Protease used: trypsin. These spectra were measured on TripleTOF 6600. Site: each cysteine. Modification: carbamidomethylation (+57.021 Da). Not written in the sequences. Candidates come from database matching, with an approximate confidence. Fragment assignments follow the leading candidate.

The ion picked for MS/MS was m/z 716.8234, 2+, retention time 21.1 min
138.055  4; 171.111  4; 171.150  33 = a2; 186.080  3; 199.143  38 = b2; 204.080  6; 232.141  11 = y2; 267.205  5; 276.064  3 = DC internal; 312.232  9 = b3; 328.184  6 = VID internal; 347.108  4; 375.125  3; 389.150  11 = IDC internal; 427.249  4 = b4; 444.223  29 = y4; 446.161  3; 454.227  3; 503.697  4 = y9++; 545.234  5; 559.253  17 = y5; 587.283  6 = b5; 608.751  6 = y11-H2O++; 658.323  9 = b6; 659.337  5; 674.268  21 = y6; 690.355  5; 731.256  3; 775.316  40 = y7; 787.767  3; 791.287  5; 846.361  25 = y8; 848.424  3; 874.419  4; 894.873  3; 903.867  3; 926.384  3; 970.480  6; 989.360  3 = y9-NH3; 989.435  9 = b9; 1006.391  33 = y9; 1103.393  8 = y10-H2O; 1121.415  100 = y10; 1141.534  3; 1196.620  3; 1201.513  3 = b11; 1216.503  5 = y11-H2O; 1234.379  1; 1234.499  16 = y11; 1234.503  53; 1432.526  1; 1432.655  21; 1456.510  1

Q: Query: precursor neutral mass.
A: By the relation M = (m/z − 1.00728) × 2, M is 1431.632 Da.

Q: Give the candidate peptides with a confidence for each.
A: VVIDCATDDPDGR
Probability correct: 0.99
Other candidates: none

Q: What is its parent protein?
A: ATP citrate synthase (CEY00_Acc32812, A0A2R6P3H0), residues 319 to 331.

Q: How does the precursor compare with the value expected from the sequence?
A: Error in ppm: +1.6 (calculated m/z 716.8223).

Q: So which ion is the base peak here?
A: Identity of m/z 1121.415: y10 - the last 10 residues (DCATDDPDGR), charge 1+.